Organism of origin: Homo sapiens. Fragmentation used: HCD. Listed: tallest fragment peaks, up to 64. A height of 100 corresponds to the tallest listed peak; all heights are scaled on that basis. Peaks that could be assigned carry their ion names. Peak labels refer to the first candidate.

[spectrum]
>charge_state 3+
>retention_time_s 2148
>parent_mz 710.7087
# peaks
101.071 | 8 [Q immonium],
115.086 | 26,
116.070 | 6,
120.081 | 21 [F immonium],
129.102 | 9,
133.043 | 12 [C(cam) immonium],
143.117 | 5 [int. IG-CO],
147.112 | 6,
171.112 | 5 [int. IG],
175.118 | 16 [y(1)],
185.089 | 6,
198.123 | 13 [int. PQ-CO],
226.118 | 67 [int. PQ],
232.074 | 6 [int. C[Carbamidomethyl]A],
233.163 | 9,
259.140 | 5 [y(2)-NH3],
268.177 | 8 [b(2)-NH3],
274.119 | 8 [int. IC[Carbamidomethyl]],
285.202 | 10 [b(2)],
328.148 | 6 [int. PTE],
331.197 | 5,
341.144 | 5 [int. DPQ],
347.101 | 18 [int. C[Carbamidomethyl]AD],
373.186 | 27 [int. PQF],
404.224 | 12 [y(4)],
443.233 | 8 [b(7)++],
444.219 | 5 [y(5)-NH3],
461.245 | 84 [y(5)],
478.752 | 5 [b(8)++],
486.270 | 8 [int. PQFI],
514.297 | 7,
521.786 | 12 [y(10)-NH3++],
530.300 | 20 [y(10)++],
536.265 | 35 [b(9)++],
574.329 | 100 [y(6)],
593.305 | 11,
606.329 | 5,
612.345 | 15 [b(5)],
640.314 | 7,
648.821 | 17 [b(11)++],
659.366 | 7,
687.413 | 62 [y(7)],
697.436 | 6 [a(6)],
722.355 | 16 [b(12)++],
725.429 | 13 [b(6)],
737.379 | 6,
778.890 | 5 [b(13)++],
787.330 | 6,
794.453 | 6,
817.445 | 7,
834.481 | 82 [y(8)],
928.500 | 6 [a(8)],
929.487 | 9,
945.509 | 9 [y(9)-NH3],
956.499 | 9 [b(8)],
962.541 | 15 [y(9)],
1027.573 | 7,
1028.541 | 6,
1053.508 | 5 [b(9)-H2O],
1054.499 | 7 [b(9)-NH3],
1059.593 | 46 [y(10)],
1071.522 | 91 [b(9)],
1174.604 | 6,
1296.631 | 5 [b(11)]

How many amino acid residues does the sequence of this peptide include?
Residues: 19.

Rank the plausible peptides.
KRPTEIC[Carbamidomethyl]ADPQFIIGGATR [99%]

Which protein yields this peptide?
Calpain-2 catalytic subunit (CAPN2, P17655), residues 76 to 94.

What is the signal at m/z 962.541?
Ion: y(9). m/z: 962.541. Corresponds to the last 9 residues (QFIIGGATR), charge 1+.

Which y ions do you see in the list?
y1, y4, y5, y6, y7, y8, y9 and y10.

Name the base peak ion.
Peak m/z 574.329 -> y(6): the last 6 residues (IGGATR), charge 1+.